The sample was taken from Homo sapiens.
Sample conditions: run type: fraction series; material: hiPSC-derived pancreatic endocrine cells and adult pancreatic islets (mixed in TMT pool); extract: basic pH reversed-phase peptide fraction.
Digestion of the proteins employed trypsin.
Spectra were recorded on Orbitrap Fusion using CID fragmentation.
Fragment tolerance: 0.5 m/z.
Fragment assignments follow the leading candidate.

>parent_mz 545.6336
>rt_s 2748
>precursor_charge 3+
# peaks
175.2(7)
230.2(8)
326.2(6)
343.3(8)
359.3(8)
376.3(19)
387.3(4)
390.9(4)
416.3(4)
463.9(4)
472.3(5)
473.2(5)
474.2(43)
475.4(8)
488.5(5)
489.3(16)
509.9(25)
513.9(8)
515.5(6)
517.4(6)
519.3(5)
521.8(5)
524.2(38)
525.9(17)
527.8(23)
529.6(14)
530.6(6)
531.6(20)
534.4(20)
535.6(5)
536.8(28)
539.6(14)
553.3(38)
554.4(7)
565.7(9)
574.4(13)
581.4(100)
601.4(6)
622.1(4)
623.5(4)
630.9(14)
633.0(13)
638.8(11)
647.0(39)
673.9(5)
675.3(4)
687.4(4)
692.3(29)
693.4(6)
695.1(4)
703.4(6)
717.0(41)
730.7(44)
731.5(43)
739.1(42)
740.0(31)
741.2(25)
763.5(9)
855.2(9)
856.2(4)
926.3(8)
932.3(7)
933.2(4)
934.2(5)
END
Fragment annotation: 581.4: y10²⁺ | 730.7: b11²⁺ | 474.2: b2 | 647.0: b9²⁺ | 553.3: y5 | 692.3: b4 | 539.6: p-H2O³⁺ | 638.8: y11²⁺ | 855.2: b5 | 926.3: b6 | 343.3: y3 | 475.4: b2 M+1 | 359.3: b1 | 175.2: y1 | 554.4: y5 M+1 | 517.4: a3 | 693.4: b4 M+1 | 326.2: y3-NH3 | 472.3: y8²⁺ | 390.9: y7²⁺ | 856.2: b5 M+1
Candidate: (+229.16)-EDAFYARPLPAR (99%)
Calculated mass: 1633.8779 Da
Cleavages seen: 8 of 11
Species: Homo sapiens